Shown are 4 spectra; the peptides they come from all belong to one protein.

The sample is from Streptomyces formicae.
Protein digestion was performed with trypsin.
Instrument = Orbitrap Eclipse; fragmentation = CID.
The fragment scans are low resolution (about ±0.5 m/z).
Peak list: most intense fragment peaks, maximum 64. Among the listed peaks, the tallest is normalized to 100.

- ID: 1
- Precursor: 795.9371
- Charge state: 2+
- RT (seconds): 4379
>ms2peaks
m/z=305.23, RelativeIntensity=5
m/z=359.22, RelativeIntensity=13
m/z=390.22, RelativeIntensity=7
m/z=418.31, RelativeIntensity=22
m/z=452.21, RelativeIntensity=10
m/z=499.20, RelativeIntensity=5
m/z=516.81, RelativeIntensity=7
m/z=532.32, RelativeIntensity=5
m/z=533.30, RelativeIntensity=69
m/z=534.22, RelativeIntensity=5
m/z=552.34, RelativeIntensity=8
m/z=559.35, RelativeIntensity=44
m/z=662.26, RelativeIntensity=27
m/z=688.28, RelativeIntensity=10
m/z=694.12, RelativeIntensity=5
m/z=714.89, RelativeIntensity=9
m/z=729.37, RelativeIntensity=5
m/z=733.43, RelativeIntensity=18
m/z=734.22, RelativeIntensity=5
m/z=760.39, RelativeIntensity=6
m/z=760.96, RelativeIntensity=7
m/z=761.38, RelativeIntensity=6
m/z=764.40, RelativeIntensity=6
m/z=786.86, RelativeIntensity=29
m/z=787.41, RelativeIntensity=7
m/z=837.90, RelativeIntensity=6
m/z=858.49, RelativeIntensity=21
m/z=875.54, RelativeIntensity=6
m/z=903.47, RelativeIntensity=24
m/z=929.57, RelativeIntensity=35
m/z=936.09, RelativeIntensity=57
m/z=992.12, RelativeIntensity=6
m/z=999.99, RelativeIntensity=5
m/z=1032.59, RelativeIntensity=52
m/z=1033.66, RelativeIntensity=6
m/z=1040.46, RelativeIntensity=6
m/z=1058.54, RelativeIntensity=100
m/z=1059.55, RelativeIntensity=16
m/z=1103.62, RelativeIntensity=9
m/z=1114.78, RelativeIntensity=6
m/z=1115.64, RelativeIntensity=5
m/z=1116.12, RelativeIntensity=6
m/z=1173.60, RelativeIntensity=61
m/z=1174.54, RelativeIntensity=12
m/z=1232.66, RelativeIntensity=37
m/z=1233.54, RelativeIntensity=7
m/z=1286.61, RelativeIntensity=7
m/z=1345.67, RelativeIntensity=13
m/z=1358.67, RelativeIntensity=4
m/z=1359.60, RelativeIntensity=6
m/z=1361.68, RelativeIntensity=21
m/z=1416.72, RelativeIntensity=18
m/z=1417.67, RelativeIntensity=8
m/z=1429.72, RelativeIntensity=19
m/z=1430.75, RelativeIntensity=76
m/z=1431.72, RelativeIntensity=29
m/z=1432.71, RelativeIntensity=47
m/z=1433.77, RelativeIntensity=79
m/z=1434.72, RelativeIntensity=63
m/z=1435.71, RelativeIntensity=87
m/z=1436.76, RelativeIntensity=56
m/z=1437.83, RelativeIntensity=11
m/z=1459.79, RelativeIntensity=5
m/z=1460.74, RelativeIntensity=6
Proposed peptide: (+304.21)-LDEAGIEAELAR [high]
Fragment matches: y3 359.22; a1 390.22; b1 418.31; b2 533.30; b2 13C 534.22; y5 559.35; b3 662.26; y6 688.28; b4 733.43; parent-18^2+ 786.86; y8 858.49; a6 875.54; b6 903.47; y9 929.57; b7 1032.59; b7 13C 1033.66; y10-18 1040.46; y10 1058.54; y10 13C 1059.55; b8 1103.62; y11 1173.60; y11 13C 1174.54; b9 1232.66; b9 13C 1233.54; b10 1345.67; b11 1416.72; b11 13C 1417.67

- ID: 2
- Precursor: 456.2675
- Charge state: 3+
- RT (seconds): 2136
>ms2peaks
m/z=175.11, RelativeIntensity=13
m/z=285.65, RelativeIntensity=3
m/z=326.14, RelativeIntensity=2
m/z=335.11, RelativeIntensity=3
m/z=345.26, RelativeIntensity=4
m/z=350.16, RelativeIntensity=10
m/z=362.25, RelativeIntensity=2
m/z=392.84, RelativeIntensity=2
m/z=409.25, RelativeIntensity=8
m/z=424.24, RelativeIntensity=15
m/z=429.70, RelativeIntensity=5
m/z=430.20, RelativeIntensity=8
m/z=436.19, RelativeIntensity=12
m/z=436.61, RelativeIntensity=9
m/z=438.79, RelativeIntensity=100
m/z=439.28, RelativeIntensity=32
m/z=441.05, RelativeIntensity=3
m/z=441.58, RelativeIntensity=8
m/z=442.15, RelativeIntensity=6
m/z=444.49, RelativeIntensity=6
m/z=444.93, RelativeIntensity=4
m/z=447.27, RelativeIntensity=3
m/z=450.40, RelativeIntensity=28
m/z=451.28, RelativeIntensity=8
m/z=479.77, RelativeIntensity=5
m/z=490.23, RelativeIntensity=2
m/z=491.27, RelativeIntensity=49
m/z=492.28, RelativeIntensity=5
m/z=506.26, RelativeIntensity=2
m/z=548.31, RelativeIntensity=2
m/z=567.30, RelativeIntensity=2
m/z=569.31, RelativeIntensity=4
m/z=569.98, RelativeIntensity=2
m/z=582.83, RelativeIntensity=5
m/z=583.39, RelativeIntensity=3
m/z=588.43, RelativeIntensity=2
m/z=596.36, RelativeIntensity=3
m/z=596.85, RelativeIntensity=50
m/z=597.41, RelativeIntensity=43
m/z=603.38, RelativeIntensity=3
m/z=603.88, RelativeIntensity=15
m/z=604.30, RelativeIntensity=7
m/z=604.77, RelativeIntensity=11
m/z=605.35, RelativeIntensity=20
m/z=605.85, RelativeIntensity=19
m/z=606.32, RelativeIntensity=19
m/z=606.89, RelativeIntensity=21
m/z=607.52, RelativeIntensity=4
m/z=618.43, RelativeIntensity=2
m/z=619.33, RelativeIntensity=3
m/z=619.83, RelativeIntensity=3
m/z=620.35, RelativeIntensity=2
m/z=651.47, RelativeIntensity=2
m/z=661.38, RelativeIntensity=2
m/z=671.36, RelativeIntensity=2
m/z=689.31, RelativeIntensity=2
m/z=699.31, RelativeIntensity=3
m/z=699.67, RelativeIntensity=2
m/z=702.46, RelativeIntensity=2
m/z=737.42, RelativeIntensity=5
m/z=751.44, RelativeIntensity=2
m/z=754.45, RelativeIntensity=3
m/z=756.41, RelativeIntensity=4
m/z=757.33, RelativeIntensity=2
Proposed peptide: (+304.21)-GEPTLRPHR [high]
Fragment matches: y1 175.11; b4^2+ 345.26; y3 409.25; y7^2+ 438.79; parent-18^3+ 450.40; b6^2+ 479.77; b2 491.27; b2 13C 492.28; b8^2+ 596.85

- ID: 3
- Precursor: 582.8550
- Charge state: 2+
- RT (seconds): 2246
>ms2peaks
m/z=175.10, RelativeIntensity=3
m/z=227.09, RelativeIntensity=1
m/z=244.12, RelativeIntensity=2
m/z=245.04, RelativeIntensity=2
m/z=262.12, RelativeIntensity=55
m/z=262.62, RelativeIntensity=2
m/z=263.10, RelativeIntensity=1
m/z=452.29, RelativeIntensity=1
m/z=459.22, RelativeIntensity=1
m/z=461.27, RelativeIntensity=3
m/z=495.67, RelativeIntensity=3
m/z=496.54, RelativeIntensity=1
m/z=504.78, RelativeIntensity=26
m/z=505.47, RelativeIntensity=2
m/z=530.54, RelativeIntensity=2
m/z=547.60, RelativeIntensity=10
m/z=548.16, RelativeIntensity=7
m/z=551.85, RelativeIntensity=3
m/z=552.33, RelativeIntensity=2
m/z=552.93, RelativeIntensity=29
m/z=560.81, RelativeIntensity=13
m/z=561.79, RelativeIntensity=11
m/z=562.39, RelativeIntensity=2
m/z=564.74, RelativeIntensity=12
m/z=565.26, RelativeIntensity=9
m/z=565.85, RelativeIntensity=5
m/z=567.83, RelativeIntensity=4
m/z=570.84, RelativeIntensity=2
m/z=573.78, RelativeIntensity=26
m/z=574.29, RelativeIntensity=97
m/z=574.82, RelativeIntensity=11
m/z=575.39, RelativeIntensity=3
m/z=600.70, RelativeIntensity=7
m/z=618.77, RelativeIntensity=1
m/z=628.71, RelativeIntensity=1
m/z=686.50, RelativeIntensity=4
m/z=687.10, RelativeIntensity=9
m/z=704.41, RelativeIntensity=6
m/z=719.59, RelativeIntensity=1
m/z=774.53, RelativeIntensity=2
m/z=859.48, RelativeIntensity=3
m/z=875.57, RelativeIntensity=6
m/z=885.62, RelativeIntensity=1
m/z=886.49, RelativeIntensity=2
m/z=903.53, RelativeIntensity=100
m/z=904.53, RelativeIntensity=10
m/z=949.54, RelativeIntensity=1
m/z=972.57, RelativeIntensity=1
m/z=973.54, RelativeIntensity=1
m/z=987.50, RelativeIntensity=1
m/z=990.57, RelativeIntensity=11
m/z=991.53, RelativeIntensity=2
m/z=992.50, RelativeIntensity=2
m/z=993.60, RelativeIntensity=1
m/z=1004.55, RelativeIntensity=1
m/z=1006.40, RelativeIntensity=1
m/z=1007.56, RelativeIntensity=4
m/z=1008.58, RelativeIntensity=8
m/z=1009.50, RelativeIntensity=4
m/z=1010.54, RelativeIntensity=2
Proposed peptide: (+304.21)-RLVTESR [high]
Fragment matches: y1 175.10; y2 262.12; b1 461.27; parent-18^2+ 573.78; y6-18 686.50; y6 704.41; b4 774.53; a5 875.57; b5-17 886.49; b5 903.53; b5 13C 904.53; b6 990.57; b6 13C 991.53

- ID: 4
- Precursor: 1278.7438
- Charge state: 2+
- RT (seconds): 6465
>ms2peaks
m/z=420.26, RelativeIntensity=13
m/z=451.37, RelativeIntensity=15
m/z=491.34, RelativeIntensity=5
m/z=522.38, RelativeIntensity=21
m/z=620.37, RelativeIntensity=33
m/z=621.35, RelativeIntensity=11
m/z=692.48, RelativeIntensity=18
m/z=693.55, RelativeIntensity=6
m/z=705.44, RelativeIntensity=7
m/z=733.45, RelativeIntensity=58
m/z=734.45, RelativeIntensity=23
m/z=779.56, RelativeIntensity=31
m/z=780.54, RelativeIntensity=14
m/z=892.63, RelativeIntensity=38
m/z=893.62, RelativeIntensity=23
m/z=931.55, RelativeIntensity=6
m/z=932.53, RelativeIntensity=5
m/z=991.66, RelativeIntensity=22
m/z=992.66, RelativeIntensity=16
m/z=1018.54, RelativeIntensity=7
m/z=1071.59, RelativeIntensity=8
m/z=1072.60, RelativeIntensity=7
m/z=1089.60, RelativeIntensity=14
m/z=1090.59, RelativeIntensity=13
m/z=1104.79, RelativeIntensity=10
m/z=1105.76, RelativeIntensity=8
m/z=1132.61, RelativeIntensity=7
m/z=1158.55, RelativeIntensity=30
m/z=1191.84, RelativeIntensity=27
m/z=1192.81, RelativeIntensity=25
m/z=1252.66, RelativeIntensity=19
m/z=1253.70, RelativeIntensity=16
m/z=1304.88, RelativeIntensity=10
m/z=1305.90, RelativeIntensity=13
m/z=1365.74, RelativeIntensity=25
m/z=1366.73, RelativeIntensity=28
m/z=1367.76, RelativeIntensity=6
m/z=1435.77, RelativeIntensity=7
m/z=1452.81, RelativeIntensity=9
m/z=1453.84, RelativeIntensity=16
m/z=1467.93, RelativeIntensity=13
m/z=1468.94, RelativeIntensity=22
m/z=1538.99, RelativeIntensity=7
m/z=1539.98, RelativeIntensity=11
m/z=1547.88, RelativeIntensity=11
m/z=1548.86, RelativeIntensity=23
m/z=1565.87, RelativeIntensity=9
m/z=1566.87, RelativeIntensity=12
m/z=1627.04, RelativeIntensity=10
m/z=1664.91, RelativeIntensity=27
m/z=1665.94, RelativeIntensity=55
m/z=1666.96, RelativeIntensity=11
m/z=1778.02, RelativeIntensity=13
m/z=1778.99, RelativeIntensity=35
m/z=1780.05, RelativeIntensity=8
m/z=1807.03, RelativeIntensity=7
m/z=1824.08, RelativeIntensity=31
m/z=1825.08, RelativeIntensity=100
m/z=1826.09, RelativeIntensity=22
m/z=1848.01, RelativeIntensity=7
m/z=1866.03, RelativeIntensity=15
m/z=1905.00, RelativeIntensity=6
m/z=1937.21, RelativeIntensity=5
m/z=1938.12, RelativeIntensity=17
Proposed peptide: (+304.21)-DAELPTSAYLSLVLSGIAK(+304.21) [high]
Fragment matches: b1 420.26; y1 451.37; b2 491.34; y2 522.38; b3 620.37; b3 13C 621.35; y4 692.48; y4 13C 693.55; a4 705.44; b4 733.45; b4 13C 734.45; y5 779.56; y5 13C 780.54; y6 892.63; y6 13C 893.62; b6 931.55; y7 991.66; y7 13C 992.66; b7 1018.54; b8-18 1071.59; b8 1089.60; y8 1104.79; y8 13C 1105.76; y9 1191.84; y9 13C 1192.81; b9 1252.66; b9 13C 1253.70; y10 1304.88; b10 1365.74; b11-17 1435.77; b11 1452.81; y11 1467.93; y12 1538.99; b12-18 1547.88; b12 1565.87; b13 1664.91; b14 1778.02; y15-17 1807.03; y15 1824.08; b15-17 1848.01; b16-17 1905.00; y16 1937.21

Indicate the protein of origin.
Aminopeptidase N (KY5_2782, A0A291Q7N3).

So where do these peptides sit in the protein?
GEPTLRPHR (485-493), DAELPTSAYLSLVLSGIAK (585-603), LDEAGIEAELAR (708-719), RLVTESR (835-841).

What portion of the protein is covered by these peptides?
5% of the protein: 47 of 855 residues.